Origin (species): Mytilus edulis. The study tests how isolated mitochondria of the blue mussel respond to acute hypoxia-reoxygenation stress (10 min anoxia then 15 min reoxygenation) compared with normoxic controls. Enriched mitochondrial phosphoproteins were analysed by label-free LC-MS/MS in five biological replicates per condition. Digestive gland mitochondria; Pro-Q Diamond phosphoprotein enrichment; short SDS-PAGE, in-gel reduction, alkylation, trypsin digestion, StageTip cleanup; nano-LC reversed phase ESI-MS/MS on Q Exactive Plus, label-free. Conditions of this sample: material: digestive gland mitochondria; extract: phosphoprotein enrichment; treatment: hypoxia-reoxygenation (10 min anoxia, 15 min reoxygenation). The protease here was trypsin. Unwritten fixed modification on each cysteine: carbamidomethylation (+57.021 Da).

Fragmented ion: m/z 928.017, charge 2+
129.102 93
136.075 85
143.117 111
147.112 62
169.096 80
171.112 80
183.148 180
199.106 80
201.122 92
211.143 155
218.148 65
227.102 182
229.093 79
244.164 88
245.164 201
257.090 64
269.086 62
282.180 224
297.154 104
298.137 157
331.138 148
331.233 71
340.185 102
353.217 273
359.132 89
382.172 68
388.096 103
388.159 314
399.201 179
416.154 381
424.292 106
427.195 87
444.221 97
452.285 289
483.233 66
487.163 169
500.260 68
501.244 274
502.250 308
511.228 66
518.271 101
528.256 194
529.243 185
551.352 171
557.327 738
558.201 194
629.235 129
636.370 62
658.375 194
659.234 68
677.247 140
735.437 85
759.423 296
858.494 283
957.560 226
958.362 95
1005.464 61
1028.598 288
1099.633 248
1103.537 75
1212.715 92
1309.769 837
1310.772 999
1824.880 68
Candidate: GIGNGFPLAAVVTTPEIAK 99%
Cleavages seen: 14 of 18
Source protein: Alanine--glyoxylate aminotransferase 2, mitochondrial (MEDL_64462, A0A8S3VH07)
Residues: 337-355
Taxon: Mytilus edulis
Measured neutral mass: 1854.019 Da
Peak annotations: 129.102 is y1-H2O, 143.117 is a2, 147.112 is y1, 171.112 is b2, 201.122 is y2-NH3, 218.148 is y2, 229.093 is int(GNG), 282.180 is int(PLA), 331.233 is y3, 340.185 is int(PEI), 353.217 is int(PLAA), 382.172 is b5-NH3, 399.201 is b5, 452.285 is int(PLAAV), 528.256 is b6-H2O, 529.243 is b6-NH3, 551.352 is int(PLAAVV), 557.327 is y5, 658.375 is y6, 759.423 is y7, 858.494 is y8, 957.560 is y9, 1028.598 is y10, 1099.633 is y11, 1212.715 is y12, 1309.769 is y13, 1310.772 is y13 M+1